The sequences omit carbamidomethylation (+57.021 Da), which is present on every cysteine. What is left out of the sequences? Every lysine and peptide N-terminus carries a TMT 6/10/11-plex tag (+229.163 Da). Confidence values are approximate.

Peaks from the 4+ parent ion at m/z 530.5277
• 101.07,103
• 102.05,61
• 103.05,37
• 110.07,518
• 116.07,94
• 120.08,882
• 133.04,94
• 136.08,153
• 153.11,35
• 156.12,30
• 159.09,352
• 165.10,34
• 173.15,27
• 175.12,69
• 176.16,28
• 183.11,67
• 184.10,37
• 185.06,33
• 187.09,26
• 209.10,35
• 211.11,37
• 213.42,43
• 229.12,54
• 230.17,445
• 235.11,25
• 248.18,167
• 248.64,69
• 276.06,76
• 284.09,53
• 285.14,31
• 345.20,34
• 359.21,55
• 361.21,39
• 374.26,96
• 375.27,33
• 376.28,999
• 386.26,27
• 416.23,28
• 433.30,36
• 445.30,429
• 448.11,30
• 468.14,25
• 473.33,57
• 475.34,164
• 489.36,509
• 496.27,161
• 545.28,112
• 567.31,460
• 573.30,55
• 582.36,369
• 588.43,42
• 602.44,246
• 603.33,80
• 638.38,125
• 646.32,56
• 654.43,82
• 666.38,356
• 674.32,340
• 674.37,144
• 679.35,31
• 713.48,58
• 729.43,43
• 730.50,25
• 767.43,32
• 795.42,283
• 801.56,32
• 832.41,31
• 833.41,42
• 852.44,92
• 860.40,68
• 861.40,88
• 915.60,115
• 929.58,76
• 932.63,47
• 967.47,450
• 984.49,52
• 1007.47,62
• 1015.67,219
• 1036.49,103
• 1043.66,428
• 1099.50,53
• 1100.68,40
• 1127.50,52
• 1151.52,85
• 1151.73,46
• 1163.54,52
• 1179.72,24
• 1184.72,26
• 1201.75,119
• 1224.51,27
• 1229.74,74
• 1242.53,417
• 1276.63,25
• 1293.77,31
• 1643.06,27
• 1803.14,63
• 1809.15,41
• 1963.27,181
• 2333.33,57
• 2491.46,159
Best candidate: EHAVEGDCDFQLLK (0.99)
Modified residues: only the fixed ones
Theoretical neutral mass: 2118.0821 Da
Mass error: -0.2 ppm
Matched intensity: 53%
Cleavages seen: 13 of 13
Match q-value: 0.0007
Source protein: Alpha-2-HS-glycoprotein (AHSG, P02765)
Species: Homo sapiens
Measured neutral mass: 2118.082 Da
Ions assigned: 101.07 is Q immonium; 102.05 is E immonium; 110.07 is H immonium; 120.08 is F immonium; 133.04 is C(cam) immonium; 209.10 is internal HA; 211.11 is internal VE-H2O; 229.12 is internal VE; 230.17 is intact tag; 248.64 is b2²⁺; 276.06 is internal DC; 359.21 is b1; 376.28 is y1; 448.11 is internal GDCD; 489.36 is y2; 496.27 is b2; 567.31 is b3; 602.44 is y3; 638.38 is a4; 666.38 is b4; 713.48 is y4-NH3; 730.50 is y4; 767.43 is a5; 795.42 is b5; 852.44 is b6; 967.47 is b7; 1099.50 is a8; 1127.50 is b8; 1224.51 is b9-H2O; 1242.53 is b9

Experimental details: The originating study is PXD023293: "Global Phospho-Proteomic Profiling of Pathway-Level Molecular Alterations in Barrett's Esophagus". The sample comes from Homo sapiens. The sample: material: esophageal biopsy; multiplexed: Barrett's esophagus, paired adjacent normal and non-Barrett's control biopsies. Proteins were cut into peptides with trypsin. Run on Q Exactive HF-X. Charge deconvolution was applied to those fragments whose charge was readable.